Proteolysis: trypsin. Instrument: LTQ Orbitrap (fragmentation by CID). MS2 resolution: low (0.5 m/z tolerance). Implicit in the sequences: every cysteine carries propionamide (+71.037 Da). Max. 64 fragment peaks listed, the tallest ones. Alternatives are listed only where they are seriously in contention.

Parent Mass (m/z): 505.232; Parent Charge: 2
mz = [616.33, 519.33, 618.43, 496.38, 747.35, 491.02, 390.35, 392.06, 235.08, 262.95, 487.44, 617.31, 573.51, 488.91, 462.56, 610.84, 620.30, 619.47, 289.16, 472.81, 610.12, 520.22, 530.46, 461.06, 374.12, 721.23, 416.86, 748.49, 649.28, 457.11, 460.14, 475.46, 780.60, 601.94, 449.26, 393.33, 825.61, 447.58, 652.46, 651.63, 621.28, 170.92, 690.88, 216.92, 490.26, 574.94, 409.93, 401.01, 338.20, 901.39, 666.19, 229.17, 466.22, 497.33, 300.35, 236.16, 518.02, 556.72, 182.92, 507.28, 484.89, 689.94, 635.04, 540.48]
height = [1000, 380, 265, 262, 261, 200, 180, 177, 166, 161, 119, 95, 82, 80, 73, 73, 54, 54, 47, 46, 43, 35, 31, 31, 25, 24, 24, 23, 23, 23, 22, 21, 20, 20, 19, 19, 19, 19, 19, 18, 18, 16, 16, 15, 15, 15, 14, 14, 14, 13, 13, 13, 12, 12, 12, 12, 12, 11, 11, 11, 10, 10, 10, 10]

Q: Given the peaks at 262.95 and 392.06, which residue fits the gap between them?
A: Here the gap is 129.11, a match for glutamate (E) with its residue mass of 129.04.

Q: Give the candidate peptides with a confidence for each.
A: {"DFEVETNR": "99%"}

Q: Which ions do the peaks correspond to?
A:
| m/z | ion |
|---|---|
| 235.08 | a2 |
| 262.95 | b2 |
| 289.16 | y2 |
| 374.12 | b3-H2O |
| 390.35 | y3 |
| 392.06 | b3 |
| 491.02 | b4 |
| 496.38 | parent-H2O²⁺ |
| 519.33 | y4 |
| 520.22 | y4 isotope |
| 618.43 | y5 |
| 619.47 | y5 isotope |
| 620.30 | b5 |
| 621.28 | b5 isotope |
| 721.23 | b6 |
| 747.35 | y6 |
| 748.49 | y6 isotope |

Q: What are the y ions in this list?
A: y2, y3, y4, y5 and y6.

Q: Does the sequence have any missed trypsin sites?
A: No, none.

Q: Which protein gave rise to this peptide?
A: ATPase (CPZ25_004460, A0A4V1GLQ5), residues 207 to 214.